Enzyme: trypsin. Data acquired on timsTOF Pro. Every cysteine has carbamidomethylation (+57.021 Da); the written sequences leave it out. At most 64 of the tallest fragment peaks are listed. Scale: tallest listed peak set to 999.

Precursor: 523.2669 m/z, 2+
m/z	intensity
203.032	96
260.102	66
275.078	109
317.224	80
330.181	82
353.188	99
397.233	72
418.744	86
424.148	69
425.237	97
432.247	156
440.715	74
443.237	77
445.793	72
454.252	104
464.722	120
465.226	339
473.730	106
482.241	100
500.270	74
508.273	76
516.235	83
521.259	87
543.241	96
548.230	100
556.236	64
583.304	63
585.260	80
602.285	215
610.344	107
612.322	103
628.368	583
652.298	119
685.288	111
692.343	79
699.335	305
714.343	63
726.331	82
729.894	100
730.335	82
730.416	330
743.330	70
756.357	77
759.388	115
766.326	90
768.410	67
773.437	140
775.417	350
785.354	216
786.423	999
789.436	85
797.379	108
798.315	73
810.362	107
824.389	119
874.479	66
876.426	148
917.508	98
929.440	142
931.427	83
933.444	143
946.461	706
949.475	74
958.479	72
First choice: VCGTPVDLGK, 99%
Explained intensity: 40%; Precursor neutral mass: 1044.519 Da; Order not fixed by the main ion series: G3-T4, P5-V6, L8-K10
Annotation:
786.423,y8
946.461,y9
628.368,y6
465.226,y9-NH3(2+)
432.247,y4
929.440,y9-NH3
464.722,y9-H2O(2+)
824.389,b8-H2O
610.344,y6-H2O
473.730,y9(2+)
425.237,internal PVDL
317.224,y3
768.410,y8-H2O
260.102,b2